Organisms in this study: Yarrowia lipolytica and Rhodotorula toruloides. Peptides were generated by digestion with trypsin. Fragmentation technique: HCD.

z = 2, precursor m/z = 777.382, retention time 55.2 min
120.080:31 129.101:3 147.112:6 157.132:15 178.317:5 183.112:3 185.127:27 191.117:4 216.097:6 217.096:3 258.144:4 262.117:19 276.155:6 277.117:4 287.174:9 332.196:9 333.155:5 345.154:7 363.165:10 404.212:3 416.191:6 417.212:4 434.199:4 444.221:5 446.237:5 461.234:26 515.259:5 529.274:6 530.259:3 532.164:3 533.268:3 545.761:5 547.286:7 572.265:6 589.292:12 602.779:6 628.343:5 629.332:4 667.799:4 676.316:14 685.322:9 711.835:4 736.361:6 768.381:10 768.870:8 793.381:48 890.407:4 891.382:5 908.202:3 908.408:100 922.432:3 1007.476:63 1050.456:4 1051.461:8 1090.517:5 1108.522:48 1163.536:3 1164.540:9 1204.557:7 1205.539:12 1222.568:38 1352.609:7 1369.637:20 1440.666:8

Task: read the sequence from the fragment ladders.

Neutral precursor mass: 1552.749 Da, from m/z 777.382 at charge 2+.

From a start of water plus a proton (19.018), the y ions read from the C-terminal end:
y1 147.112: +128.094 = K
y2 276.155: +129.043 = E
y3 404.212: +128.057 = Q
y4 461.234: +57.022 = G
y5 589.292: +128.058 = Q
y6 736.361: +147.069 = F
y7 793.381: +57.020 = G
y8 908.408: +115.027 = D
y9 1007.476: +99.068 = V
y10 1108.522: +101.046 = T
y11 1222.568: +114.046 = N
y12 1369.637: +147.069 = F
y13 1440.666: +71.029 = A
The last y ion falls 113.09 short of MH+, which corresponds to L/I

b-ion ladder, read starting at the N-terminus, from a single proton (1.007):
b2 185.127: +184.120 = a mass that would fit A + L/I
b3 332.196: +147.069 = F
b4 446.237: +114.041 = N
b5 547.286: +101.049 = T

The peptide assignment is IAFNTVDGFQGQEK, for which the calculated mass is 1552.752 Da. The masses do not tell L from I, so that choice is not read from the ladders.

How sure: high, 99%
Explained peaks: y8 908.408, y9 1007.476, y10 1108.522, y7 793.381, y11 1222.568, imm F 120.080, b2 185.127, y4 461.234, y12 1369.637, int. FN 262.117, a2 157.132, y12-H2O++ 676.316, y11-NH3 1205.539, y5 589.292, int. FNT 363.165, precursor-H2O++ 768.381, y12++ 685.322, b3 332.196, y13 1440.666, precursor-NH3++ 768.870, y11-H2O 1204.557, b5 547.286, int. FNT-H2O 345.154, y12-NH3 1352.609, y6 736.361, y5-NH3 572.265, y11-H2O++ 602.779, y2 276.155, y1 147.112, b5-H2O 529.274, int. NT 216.097, y10-H2O 1090.517, y10-H2O++ 545.761, y8-NH3 891.382, b6-H2O 628.343, b4 446.237, int. AFN 333.155, y2-H2O 258.144, y13-H2O++ 711.835, int. AFNT 434.199, b6-NH3 629.332, y3 404.212, y1-H2O 129.101, b5-NH3 530.259